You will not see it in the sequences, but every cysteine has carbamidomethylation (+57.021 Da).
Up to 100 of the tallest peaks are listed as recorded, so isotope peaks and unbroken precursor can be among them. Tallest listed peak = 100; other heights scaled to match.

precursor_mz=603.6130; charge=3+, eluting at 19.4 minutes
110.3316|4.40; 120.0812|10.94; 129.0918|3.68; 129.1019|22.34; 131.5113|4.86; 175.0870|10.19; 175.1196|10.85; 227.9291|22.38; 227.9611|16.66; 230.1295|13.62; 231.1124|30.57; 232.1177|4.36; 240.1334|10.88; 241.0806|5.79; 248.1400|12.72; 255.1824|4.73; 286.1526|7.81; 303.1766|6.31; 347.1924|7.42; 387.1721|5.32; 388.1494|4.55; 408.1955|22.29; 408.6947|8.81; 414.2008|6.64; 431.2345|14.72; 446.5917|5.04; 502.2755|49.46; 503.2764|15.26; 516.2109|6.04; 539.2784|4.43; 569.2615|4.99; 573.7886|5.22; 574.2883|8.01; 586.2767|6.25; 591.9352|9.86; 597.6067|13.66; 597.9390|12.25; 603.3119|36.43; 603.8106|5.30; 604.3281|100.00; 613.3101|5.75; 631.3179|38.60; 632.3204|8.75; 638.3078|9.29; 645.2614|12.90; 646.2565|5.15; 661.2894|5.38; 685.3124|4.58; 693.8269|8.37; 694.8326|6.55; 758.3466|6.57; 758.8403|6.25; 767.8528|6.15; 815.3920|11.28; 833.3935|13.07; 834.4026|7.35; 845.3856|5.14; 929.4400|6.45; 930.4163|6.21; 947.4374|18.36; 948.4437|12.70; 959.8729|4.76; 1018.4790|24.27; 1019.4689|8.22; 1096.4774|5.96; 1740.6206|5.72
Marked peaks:
120.0812  imm(F)
175.1196  y1
248.1400  a2
286.1526  y2-NH3
303.1766  y2
387.1721  b3-H2O
388.1494  b3-NH3
408.1955  y6-H2O²⁺
408.6947  y6-H2O²⁺ isotope
431.2345  y3
502.2755  y4
503.2764  y4 isotope
516.2109  b4-H2O
573.7886  y9²⁺
597.6067  precursor-H2O³⁺
597.9390  precursor-H2O³⁺ isotope
613.3101  y5-H2O
631.3179  y5
632.3204  y5 isotope
638.3078  y10²⁺
693.8269  y11-H2O²⁺
758.3466  y12-H2O²⁺
833.3935  y6
834.4026  y6 isotope
930.4163  y7-NH3
947.4374  y7
948.4437  y7 isotope
1018.4790  y8
Interpretation: QFEEEKANW(ox)EAQQR
Probability correct: 0.90
Molecular formula: C77H113N23O28
Precursor mass error: +2.6 ppm
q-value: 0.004
Order not fixed by the main ion series: Q1-E4

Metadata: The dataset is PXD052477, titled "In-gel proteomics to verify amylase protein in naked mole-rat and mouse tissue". The study's record names Mus musculus and Heterocephalus glaber. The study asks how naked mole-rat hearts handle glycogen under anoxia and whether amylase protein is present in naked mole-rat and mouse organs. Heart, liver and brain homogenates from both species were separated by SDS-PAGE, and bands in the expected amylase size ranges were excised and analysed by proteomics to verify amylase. Experimental condition: extract: in-gel tryptic digest. Digestion of the proteins employed trypsin. MS instrument: Orbitrap Exploris 480 | fragmentation: HCD.